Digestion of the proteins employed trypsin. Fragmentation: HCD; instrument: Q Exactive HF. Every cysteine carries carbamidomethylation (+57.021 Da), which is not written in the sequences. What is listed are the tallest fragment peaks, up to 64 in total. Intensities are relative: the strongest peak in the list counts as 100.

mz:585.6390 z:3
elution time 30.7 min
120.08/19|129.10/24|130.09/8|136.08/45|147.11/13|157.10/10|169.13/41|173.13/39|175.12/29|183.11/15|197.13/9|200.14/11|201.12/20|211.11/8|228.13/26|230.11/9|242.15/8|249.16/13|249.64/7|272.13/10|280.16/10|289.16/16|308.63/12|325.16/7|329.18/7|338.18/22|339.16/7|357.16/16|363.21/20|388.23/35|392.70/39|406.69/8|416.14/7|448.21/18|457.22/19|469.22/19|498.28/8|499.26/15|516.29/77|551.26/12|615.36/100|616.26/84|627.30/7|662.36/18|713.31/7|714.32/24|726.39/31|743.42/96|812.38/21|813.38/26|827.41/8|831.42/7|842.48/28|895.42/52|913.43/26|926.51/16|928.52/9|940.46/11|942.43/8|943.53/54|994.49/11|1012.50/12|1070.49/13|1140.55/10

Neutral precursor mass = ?
Using (m/z − 1.00728) × 3, the mass is 1753.895 Da.

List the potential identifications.
TVHMM[Oxidation]PVTVQVQVNR
Certainty: probable
Also possible: nothing close

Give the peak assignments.
y5 at 615.36, y6 at 743.42, b5 at 616.26, y4 at 516.29, y8 at 943.53, b8-H2O at 895.42, int PV-CO at 169.13, a2 at 173.13, y3 at 388.23, y6-NH3 at 726.39, y1 at 175.12, y7 at 842.48, int VQ at 228.13, b8 at 913.43, b3 at 338.18, b7 at 812.38, b2 at 201.12, b4 at 469.22, b8^2+ at 457.22, b8-H2O^2+ at 448.21, y8-NH3 at 926.51, b6^2+ at 357.16, y2 at 289.16, b2-H2O at 183.11, y4-NH3 at 499.26, b5^2+ at 308.63, b9 at 1012.50, b9-H2O at 994.49, int VQ-CO at 200.14, y2-NH3 at 272.13, b10 at 1140.55, int PV at 197.13, b7^2+ at 406.69, y4-H2O at 498.28, int HMM[Oxidation] at 416.14, int TVQ at 329.18, b6 at 713.31

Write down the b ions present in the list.
b2, b3, b4, b5, b6, b7, b8, b9 and b10.

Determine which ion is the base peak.
Peak at m/z 615.36, assigned y5: the last 5 residues (VQVNR), charge 1+.

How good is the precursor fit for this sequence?
From the calculated m/z, 585.6395, an error of -0.9 ppm follows.

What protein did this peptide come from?
Mucin-2 (A0A8D1ICB6), residues 3595 to 3609 (other genes whose proteins hold it: 18).